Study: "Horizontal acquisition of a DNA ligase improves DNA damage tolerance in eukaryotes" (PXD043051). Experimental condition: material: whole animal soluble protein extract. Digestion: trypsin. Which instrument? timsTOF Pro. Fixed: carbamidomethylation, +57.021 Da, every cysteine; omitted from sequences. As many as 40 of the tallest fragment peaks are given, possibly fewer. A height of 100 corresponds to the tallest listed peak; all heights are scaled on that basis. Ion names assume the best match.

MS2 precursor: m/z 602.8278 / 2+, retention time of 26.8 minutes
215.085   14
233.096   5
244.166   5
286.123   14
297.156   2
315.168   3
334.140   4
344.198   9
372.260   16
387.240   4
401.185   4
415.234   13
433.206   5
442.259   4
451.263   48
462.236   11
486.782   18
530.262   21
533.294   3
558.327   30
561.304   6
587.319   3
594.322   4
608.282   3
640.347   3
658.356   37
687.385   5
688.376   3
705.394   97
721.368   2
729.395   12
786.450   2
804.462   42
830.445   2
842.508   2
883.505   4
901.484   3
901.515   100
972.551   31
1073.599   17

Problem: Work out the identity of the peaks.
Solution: 244.17 (y2), 372.26 (y3), 558.33 (y5), 705.39 (y6), 804.46 (y7), 901.52 (y8), 451.26 (y8++), 972.55 (y9), 486.78 (y9++), 1073.60 (y10), 233.10 (b2), 401.19 (b4), 687.39 (y6-H2O), 344.20 (y6-H2O++), 786.45 (y7-H2O), 883.51 (y8-H2O), 442.26 (y8-H2O++), 215.09 (b2-H2O), 286.12 (b3-H2O), 315.17 (ADK internal), 334.14 (FAD internal), 415.23 (APVF internal), 433.21 (VFAD internal), 462.24 (FADK internal), 530.26 (PVFAD internal), 658.36 (PVFADK internal)

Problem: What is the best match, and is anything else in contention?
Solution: {"MTAPVFADKPK": "almost certain"}

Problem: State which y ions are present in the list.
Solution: y2, y3, y5, y6, y7, y8, y9 and y10.